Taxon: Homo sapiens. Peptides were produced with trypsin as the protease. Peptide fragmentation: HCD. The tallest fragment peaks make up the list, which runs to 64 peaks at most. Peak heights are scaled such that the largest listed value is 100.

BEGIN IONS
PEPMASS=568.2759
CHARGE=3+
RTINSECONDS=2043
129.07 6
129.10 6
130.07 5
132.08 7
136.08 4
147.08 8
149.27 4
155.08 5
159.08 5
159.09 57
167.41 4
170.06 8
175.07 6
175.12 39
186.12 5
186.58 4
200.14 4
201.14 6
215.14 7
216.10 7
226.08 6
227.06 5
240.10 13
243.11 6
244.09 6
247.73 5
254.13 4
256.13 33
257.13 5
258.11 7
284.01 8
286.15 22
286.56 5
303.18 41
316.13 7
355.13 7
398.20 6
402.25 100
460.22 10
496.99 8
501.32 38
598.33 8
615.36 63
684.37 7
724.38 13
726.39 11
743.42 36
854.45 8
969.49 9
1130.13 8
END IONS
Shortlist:
* SSVWEQDQQNVVQR, probability 0.99
Modified residues: none | Molecular formula: C71H111N23O26 | Theoretical neutral mass: 1701.8071 Da | Share of listed intensity explained: 73% | Source protein: Perilipin-5 (PLIN5, Q00G26) | Protein positions: 12-25 | Species: Homo sapiens | Observed mass: 1701.806 Da | Stretches of unproven order: V3-W4, E5-Q8
Annotated peaks: a2 = 147.08; immonium W = 159.09; b2 = 175.07; y1 = 175.12; internal EQ-H2O = 240.10; internal QN = 243.11; internal QD = 244.09; b3-H2O = 256.13; internal EQ = 258.11; y2-NH3 = 286.15; y2 = 303.18; y3 = 402.25; b4 = 460.22; y4 = 501.32; y5-NH3 = 598.33; y5 = 615.36; y6-NH3 = 726.39; y6 = 743.42; y7-NH3 = 854.45